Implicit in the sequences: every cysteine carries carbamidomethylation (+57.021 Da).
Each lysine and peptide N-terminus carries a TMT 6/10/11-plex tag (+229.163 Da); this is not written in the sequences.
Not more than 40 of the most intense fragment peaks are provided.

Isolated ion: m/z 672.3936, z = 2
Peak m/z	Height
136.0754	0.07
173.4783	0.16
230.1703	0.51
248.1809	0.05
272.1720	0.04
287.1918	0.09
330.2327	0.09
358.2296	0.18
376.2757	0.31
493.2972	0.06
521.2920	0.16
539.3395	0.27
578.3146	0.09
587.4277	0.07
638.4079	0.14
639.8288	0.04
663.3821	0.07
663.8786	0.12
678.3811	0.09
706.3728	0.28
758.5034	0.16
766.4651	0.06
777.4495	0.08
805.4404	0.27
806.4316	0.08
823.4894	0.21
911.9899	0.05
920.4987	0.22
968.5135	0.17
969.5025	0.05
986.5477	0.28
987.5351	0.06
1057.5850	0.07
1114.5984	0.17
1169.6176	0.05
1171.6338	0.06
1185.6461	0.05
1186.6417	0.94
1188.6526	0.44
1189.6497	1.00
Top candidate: GAYGQVYK
Match probability: 0.99
Modifications: only the fixed ones | Molecular formula: C57[13C]8H100N12[15N]2O16 | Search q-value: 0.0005 | Order not shown by the fragments: none
Peaks accounted for:
- 136.0754: Imm-Y
- 230.1703: whole tag
- 287.1918: b1
- 330.2327: a2
- 358.2296: b2
- 376.2757: y1
- 493.2972: a3
- 521.2920: b3
- 539.3395: y2
- 578.3146: b4
- 638.4079: y3
- 663.3821: parent-H2O^2
- 663.8786: parent-NH3^2
- 678.3811: a5
- 706.3728: b5
- 766.4651: y4
- 777.4495: a6
- 805.4404: b6
- 823.4894: y5
- 968.5135: b7
- 986.5477: y6
- 1057.5850: y7

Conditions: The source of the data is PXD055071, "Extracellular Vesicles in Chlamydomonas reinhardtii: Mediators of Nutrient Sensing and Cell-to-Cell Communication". This one is from Chlamydomonas reinhardtii. Sample details: material: extracellular vesicles from culture medium. The proteins had been digested by trypsin. The instrument was Orbitrap Fusion, and the fragmentation method was HCD.